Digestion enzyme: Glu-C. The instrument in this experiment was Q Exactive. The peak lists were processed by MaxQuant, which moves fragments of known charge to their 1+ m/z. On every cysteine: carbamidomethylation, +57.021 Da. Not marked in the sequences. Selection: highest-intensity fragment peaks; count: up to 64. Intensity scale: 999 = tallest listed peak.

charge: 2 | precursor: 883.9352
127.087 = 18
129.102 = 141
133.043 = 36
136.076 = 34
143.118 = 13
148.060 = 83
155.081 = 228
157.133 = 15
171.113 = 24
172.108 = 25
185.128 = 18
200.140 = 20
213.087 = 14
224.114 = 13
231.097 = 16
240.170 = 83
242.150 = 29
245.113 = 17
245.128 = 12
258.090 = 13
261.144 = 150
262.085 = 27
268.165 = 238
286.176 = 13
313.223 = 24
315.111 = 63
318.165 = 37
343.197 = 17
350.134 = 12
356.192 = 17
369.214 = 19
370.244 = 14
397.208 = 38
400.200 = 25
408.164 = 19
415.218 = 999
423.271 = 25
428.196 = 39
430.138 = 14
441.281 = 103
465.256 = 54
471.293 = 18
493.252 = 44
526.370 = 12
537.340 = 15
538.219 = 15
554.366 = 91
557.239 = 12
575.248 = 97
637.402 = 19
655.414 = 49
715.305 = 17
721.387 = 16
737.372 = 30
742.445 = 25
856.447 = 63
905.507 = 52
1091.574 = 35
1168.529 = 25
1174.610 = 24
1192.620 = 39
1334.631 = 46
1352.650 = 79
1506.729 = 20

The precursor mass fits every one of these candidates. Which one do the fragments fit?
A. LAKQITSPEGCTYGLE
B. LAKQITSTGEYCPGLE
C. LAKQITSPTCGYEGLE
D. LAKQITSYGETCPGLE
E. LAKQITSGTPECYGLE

(D)
For the b and y ions, the match counts are 10 for A, 14 for B, 10 for C, 16 for D and 10 for E.

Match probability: 99%
Peaks accounted for: 127.087 int(PG-28), 133.043 imm. C(cam), 136.076 imm. Y, 143.118 int(GL-28), 148.060 y1, 155.081 int(PG), 157.133 a2, 171.113 int(GL), 185.128 b2, 200.140 int(AK), 213.087 int(ET-18), 231.097 int(ET), 242.150 int(QI), 258.090 int(CP), 261.144 y2, 262.085 int(TC), 268.165 int(PGL), 313.223 b3, 315.111 int(CPG), 318.165 y3, 343.197 int(QIT), 350.134 int(YGE), 370.244 int(KQI), 397.208 y4-18, 415.218 y4, 423.271 b4-18, 428.196 int(CPGL), 441.281 b4, 471.293 int(KQIT), 526.370 a5, 537.340 b5-17, 554.366 b5, 557.239 y5-18, 575.248 y5, 637.402 b6-18, 655.414 b6, 742.445 b7, 905.507 b8, 1091.574 b10, 1174.610 b11-18, 1192.620 b11, 1334.631 b12-18, 1352.650 b12, 1506.729 b14